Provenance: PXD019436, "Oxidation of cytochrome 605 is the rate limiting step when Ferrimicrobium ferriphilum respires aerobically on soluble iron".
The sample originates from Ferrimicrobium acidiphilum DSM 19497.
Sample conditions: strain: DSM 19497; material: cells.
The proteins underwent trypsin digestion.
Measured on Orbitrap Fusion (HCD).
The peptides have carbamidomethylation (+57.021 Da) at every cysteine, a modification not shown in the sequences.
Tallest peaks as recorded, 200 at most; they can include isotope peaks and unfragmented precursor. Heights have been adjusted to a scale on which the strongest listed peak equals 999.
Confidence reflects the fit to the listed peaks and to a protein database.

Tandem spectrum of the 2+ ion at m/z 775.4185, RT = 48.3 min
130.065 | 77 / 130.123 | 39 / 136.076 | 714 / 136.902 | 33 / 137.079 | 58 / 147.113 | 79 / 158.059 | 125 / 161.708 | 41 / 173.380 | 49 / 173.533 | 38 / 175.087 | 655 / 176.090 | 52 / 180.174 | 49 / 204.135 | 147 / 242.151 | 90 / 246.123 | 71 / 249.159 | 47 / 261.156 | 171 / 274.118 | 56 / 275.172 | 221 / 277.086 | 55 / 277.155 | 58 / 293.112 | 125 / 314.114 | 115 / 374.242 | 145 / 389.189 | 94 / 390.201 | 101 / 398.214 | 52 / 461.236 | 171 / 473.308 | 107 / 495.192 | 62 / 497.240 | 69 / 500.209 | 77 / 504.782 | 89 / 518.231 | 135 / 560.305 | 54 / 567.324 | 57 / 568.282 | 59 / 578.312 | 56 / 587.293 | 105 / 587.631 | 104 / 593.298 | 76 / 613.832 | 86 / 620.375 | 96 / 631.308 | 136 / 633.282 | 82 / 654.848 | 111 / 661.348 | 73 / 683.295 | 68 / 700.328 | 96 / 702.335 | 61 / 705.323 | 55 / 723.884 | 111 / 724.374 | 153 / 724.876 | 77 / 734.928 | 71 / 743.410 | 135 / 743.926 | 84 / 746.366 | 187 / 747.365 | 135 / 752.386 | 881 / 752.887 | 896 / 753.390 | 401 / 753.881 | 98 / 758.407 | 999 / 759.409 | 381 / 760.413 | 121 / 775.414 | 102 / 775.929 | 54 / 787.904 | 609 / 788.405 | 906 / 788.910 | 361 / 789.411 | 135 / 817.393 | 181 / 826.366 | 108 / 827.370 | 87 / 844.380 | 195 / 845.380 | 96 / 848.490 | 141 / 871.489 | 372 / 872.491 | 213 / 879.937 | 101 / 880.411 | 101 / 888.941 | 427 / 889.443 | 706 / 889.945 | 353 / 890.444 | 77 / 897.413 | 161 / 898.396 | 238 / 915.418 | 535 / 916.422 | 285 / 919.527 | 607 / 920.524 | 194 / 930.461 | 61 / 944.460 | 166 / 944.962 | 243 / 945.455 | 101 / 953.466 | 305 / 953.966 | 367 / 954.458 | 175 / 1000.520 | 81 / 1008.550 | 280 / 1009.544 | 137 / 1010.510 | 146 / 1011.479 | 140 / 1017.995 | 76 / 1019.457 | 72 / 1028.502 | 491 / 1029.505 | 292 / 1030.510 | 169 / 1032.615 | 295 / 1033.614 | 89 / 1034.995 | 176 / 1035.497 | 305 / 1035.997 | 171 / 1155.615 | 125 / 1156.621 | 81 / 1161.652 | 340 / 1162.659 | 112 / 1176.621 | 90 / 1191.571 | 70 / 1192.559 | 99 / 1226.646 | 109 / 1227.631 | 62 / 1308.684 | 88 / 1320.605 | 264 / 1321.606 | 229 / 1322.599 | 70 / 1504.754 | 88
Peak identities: 147.113 y1+ | 261.156 y2+ | 374.242 y3+ | 473.308 y4+ | 620.375 y5+ | 848.490 y7+ | 919.527 y8+ | 1032.615 y9+ | 1161.652 y10+ | 1308.684 y11+ | 654.848 y11++ | 242.151 b3+ | 389.189 b4+ | 518.231 b5+ | 631.308 b6+ | 817.393 b8+ | 930.461 b9+ | 1176.621 b11+ | 500.209 b5-H2O+ | 920.524 y8+ iso1 | 1033.614 y9+ iso1 | 1162.659 y10+ iso1
Assignment: AGLM(+15.99)EIADIFVINK (99%)
Mods: oxidation on M4 | Theoretical neutral mass: 1548.8222 Da | Explained intensity: 14% | Protein's organism: Ferrimicrobium acidiphilum | Order not shown by the fragments: A1-L3